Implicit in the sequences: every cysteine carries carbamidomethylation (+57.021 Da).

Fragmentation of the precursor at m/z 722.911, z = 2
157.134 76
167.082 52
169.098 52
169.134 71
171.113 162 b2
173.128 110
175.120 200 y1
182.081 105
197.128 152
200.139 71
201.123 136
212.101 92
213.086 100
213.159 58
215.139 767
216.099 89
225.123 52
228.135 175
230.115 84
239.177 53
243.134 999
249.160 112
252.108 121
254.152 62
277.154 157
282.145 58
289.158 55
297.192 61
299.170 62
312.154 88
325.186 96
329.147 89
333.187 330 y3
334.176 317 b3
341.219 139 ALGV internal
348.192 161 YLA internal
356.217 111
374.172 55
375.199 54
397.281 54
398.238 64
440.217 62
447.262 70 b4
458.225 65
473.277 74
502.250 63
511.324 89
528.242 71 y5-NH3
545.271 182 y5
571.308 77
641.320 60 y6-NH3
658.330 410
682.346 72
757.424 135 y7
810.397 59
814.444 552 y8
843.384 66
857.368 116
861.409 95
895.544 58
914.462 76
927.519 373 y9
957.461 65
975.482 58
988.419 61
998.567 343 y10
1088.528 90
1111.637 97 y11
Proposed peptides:
1. AVYLALGVLPDGTR (high, 99%)
PTMs: none
Formula: C66H109N17O19
Calculated mass: 1443.8086 Da
Matched intensity: 34%
From protein: Mutator family transposase (tnpA, Q1LL29)
Organism: Cupriavidus metallidurans

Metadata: Organism: Cupriavidus metallidurans CH34. Recorded for this sample: medium: Tris-buffered mineral salt medium with sodium gluconate. The digest was prepared with trypsin. Spectra from Orbitrap Exploris 480, fragmentation method HCD.